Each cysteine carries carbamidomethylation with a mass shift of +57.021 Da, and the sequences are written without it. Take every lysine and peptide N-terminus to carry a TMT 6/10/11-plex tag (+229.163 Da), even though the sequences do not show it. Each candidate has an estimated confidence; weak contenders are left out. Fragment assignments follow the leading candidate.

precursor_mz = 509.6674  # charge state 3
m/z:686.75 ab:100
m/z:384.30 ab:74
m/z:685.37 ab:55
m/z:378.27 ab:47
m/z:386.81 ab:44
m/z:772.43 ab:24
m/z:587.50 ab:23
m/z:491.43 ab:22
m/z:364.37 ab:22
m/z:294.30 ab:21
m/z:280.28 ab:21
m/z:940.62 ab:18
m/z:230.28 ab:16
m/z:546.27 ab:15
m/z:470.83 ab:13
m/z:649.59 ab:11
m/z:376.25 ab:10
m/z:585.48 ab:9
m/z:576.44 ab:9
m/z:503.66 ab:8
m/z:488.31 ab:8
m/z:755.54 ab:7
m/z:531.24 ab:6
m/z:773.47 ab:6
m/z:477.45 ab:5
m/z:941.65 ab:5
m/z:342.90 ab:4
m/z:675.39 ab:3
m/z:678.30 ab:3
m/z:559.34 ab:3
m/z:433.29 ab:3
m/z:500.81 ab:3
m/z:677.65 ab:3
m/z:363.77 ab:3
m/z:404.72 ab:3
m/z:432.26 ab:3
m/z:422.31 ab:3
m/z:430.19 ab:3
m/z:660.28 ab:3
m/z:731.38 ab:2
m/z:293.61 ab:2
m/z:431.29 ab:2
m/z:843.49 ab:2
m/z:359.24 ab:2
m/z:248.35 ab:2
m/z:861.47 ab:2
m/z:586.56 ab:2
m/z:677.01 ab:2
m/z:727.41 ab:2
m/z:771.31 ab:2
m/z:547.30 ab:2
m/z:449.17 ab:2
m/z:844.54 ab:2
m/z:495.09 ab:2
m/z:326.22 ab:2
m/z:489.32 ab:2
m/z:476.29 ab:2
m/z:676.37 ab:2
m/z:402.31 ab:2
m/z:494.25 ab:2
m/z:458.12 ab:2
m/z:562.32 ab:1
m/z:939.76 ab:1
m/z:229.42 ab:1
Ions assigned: 376.25 [y1], 675.39 [y4], 772.43 [y5], 386.81 [y5(2+)], 843.49 [y6], 422.31 [y6(2+)], 940.62 [y7], 470.83 [y7(2+)], 587.50 [b1], 294.30 [b1(2+)], 342.90 [b2(2+)], 755.54 [b3], 378.27 [b3(2+)], 477.45 [b5(2+)], 576.44 [b7(2+)], 359.24 [y1-NH3], 503.66 [parent-H2O(3+)], 676.37 [y4+i], 773.47 [y5+i], 941.65 [y7+i]
Best hit: KPAPTTPK
Estimated confidence: near certain, 99%
PTMs: only the fixed ones
Calculated monoisotopic mass: 1525.9800 Da
Error: +0.2 ppm
Bonds covered: 6 of 7
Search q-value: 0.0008
Protein match: Proteoglycan 4 (PRG4, Q92954)
Protein's organism: Homo sapiens
Order not fixed by the main ion series: T6-P7

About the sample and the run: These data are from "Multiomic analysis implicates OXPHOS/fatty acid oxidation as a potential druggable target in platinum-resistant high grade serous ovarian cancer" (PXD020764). The biological material was derived from Homo sapiens. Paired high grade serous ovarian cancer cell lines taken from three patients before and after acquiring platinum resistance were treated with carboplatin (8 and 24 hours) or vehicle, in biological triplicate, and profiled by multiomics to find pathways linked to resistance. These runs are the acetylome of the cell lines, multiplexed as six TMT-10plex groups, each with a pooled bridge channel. Conditions of this sample: material: cells; health: high grade serous ovarian cancer; extract: acetyl-lysine peptide enrichment (acetylome); multiplexed conditions: cell line pairs (platinum-sensitive and resistant), carboplatin 8 h, 24 h or vehicle, plus bridge channel. The protein sample was treated with trypsin for digestion. The measurements used Orbitrap Fusion as the mass spectrometer and CID for fragmentation. Fragment tolerance: 0.5 m/z.